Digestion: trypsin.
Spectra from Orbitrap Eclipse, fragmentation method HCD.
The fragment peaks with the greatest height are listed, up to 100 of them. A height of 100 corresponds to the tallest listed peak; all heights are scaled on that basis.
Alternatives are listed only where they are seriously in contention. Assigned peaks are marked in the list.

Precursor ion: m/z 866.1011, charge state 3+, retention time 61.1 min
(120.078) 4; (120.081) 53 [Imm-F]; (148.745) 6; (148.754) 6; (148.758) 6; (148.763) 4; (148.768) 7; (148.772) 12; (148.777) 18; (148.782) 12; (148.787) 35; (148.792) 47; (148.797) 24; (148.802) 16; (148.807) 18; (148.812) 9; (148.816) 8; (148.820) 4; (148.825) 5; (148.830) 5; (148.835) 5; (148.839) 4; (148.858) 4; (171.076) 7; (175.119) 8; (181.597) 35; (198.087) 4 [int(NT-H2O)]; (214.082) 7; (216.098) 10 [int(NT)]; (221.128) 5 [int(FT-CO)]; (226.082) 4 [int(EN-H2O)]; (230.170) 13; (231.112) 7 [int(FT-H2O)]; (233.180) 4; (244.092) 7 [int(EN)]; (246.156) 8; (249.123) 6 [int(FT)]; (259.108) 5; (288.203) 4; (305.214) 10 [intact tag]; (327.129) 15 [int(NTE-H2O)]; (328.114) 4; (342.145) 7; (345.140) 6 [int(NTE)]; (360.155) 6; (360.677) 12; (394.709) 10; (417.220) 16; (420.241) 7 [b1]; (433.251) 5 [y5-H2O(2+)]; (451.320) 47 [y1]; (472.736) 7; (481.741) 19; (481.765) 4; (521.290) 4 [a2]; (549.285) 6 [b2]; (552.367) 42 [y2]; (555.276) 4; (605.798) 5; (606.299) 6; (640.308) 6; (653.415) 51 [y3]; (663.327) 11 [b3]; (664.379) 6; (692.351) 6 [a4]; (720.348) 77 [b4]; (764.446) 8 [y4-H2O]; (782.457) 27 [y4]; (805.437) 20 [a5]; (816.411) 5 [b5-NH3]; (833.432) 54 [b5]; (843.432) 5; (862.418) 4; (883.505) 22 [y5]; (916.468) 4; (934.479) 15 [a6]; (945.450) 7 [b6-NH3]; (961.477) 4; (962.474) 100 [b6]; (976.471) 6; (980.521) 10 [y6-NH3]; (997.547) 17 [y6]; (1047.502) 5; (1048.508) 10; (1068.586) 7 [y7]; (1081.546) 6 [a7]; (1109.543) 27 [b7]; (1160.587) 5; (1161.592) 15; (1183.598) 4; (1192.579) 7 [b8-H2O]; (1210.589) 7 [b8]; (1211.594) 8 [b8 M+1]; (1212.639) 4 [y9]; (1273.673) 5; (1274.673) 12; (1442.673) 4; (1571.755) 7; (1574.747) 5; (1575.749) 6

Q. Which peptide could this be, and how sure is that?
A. (tmtpro)-S(fo)ENGLEFTSSGSANTETTK(tmtpro)
Assignment confidence: very likely, 90%
Close rivals: none close

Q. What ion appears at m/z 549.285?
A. It is b2 at m/z 549.285: the first 2 residues (SE), charge 1+.